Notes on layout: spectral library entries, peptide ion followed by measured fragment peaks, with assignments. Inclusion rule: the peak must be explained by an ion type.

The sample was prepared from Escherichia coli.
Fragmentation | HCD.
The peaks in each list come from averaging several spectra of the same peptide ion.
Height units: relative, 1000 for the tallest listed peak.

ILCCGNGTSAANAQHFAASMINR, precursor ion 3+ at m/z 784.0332
(101.071) 253 immonium Q
(120.081) 291 immonium F
(175.119) 321 y1
(199.180) 1000 a2
(227.175) 299 b2
(620.319) 124 y5
(751.371) 161 y14 2+
(762.394) 246 y7
(845.414) 126 y16 2+
(873.918) 233 y17 2+
(909.460) 246 y8
(1046.519) 235 y9
(1174.575) 113 y10
(1430.694) 106 y13
ID confidence: almost certain

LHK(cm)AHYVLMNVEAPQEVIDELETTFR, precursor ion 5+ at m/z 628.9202
(226.119) 389 internal-PQ
(245.077) 170 internal-DE
(246.089) 56 internal-MN
(251.151) 115 b2
(258.108) 57 internal-QE
(300.152) 61 internal-VEA
(305.160) 63 y2-NH3
(322.188) 154 y2
(327.167) 65 y5 2+
(328.186) 59 internal-VID
(350.173) 74 internal-TTF
(355.161) 558 internal-PQE
(359.174) 77 internal-LMN
(423.234) 244 y3
(454.229) 308 internal-PQEV
(524.283) 889 y4
(567.314) 167 internal-PQEVI
(635.315) 231 y5-H2O
(653.325) 1000 y5
(738.376) 67 b12-H2O 2+
(766.410) 318 y6
(773.900) 103 b13-H2O 2+
(780.389) 71 y13-NH3 2+
(788.896) 151 y13 2+
(877.442) 77 y7-H2O
(895.455) 208 y7
(1010.479) 379 y8
(1123.564) 227 y9
(1222.636) 125 y10
(1351.674) 149 y11
ID confidence: almost certain

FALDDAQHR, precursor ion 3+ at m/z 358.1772
(84.045) 127 immonium Q-NH3
(86.097) 1000 immonium L/I
(88.040) 39 immonium D
(101.072) 27 immonium Q
(110.072) 101 immonium H
(112.088) 22 immonium R-NH3
(120.081) 923 immonium F
(157.134) 210 internal-AL-CO
(158.093) 18 y1-NH3
(175.119) 145 y1
(185.129) 45 internal-AL
(191.118) 119 a2
(201.124) 122 internal-LD-CO
(219.113) 32 b2
(229.118) 79 internal-LD
(256.140) 29 y4 2+
(312.178) 62 y2
(313.654) 26 y5 2+
(344.146) 17 internal-LDD
(371.168) 39 y6 2+
(427.710) 19 y7 2+
(440.237) 45 y3
(494.245) 16 y4-NH3
(511.273) 90 y4
(626.299) 74 y5
(724.302) 19 y6-NH3
(741.329) 122 y6
ID confidence: almost certain

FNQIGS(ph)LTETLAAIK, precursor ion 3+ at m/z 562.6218
(234.123) 51 a2
(242.150) 69 internal-QI
(243.109) 170 internal-NQ
(245.092) 112 b2-NH3
(260.197) 88 y2
(262.118) 507 b2
(331.233) 147 y3
(356.192) 48 internal-NQI
(362.182) 49 a3
(373.150) 167 b3-NH3
(390.177) 1000 b3
(402.270) 150 y4
(475.266) 80 a4
(503.261) 232 b4
(515.355) 60 y5
(560.282) 39 b5
(616.401) 130 y6
(745.444) 128 y7
(846.493) 411 y8
(959.576) 189 y9
(1085.616) 72 y11-H3PO4
ID confidence: almost certain